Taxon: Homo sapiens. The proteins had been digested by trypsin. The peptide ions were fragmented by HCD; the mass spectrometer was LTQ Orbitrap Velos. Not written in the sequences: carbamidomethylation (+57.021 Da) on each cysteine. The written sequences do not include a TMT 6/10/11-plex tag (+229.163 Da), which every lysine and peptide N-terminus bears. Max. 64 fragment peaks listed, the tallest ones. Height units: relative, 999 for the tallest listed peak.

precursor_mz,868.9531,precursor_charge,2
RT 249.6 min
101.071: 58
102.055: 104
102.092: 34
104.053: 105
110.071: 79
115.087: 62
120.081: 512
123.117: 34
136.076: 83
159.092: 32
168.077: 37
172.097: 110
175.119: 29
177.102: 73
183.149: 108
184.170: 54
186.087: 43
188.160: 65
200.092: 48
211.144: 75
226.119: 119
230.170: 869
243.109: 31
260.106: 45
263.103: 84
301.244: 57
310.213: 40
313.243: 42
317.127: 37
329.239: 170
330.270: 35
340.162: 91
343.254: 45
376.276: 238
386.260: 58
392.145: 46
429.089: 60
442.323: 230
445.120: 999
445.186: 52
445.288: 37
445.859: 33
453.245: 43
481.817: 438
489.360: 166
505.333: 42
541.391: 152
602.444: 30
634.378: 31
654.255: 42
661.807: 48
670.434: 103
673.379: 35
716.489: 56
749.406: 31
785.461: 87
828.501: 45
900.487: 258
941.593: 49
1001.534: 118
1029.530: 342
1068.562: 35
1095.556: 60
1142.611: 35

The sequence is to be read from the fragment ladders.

The precursor m/z of 868.9531 at charge 2+ translates to a neutral mass of 1735.892 Da.

b series, read from the N-terminus, beginning at a proton (1.007):
b1 329.239: +328.232 = V with the terminal +229.16
b2 442.323: +113.084 = L/I
b3 541.391: +99.068 = V
b4 670.434: +129.043 = E
b5 785.461: +115.027 = D
b6 900.487: +115.026 = D
b7 1029.530: +129.043 = E
b8 1142.611: +113.081 = L/I
The last b ion falls 576.28 short of MH+ minus water, which corresponds to an open gap

From these steps alone: VLVEDDEL(576.28 Da). L = Leu or Ile.

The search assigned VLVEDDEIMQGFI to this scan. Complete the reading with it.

MQGFI weighs 576.273, for the gap of 576.28.
The whole peptide comes to 1735.891 Da, against 1735.892 measured.

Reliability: 99%
Peak labels:
* 101.071 = immonium Q
* 102.055 = immonium E
* 104.053 = immonium M
* 120.081 = immonium F
* 230.170 = cleaved tag
* 301.244 = a1
* 317.127 = int(MQG)
* 329.239 = b1
* 442.323 = b2
* 541.391 = b3
* 670.434 = b4
* 785.461 = b5
* 900.487 = b6
* 1001.534 = a7
* 1029.530 = b7
* 1142.611 = b8